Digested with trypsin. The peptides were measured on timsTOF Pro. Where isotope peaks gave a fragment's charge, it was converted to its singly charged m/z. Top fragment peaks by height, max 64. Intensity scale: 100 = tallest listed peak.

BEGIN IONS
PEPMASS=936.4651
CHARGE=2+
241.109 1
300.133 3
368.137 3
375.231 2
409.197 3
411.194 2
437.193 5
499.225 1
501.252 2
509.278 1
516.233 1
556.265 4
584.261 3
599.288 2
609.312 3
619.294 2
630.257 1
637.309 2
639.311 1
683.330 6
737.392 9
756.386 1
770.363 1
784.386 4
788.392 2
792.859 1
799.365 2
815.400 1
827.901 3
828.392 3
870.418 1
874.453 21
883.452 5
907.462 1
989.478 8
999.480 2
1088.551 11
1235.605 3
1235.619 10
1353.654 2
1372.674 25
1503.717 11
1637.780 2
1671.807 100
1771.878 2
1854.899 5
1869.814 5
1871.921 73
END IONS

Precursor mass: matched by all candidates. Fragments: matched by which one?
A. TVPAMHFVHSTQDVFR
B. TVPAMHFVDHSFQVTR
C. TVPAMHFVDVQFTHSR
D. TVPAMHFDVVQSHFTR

B
Series b and y, matched ions: 9 for A, 12 for B, 10 for C and 8 for D.

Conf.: 0.99
Matched peaks:
* 375.231 = y3
* 437.193 = int PAMH
* 584.261 = int PAMHF
* 609.312 = y10-H2O 2+
* 619.294 = b6-H2O
* 637.309 = b6
* 683.330 = int PAMHFV
* 737.392 = y6
* 756.386 = a7
* 784.386 = b7
* 827.901 = y14-NH3 2+
* 874.453 = y7
* 883.452 = b8
* 989.478 = y8
* 1088.551 = y9
* 1235.619 = y10
* 1372.674 = y11
* 1503.717 = y12
* 1671.807 = y14
* 1871.921 = precursor